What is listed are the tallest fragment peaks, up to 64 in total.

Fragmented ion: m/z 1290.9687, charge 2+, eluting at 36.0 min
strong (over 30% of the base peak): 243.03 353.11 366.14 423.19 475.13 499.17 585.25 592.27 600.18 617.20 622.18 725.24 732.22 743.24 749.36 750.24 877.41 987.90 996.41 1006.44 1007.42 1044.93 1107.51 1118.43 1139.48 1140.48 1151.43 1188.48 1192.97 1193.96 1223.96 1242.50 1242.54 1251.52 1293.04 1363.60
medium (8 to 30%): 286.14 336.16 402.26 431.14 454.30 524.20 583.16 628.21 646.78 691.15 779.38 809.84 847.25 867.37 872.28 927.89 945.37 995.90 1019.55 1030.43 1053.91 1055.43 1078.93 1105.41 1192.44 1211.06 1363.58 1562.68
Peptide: DLGHPVEEEDELES[Phospho]GDQEDEDD
Conf.: probable, 90%
Modified residues: phosphorylation on S14 | Calculated mass: 2579.9185 Da | Precursor error: +1.7 ppm | Share of listed intensity explained: 28% | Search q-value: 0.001 | Protein's organism: Homo sapiens | Neutral mass: 2579.923 Da | Peptide ends: one end was not made by the enzyme | Residues whose order the peaks leave open: D1-G3, P5-E8, D10-L12, E13-D16, E18-D22
What each peak is: b3 at 286.14 | b4 at 423.19 | y4-18 at 475.13 | y5 at 622.18 | y6-18 at 732.22 | y6 at 750.24 | b15-98^2+ at 809.84 | y7-18 at 847.25 | b16-98^2+ at 867.37 | b8 at 877.41 | b18-98^2+ at 995.90 | b18-98^2+ isotope at 996.41 | b9 at 1006.44 | b12 at 1363.60

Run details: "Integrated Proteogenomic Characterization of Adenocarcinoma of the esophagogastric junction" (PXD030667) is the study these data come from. In terms of species, the sample is from Homo sapiens. Proteins were cut into peptides with trypsin. The instrument in this experiment was autoflex.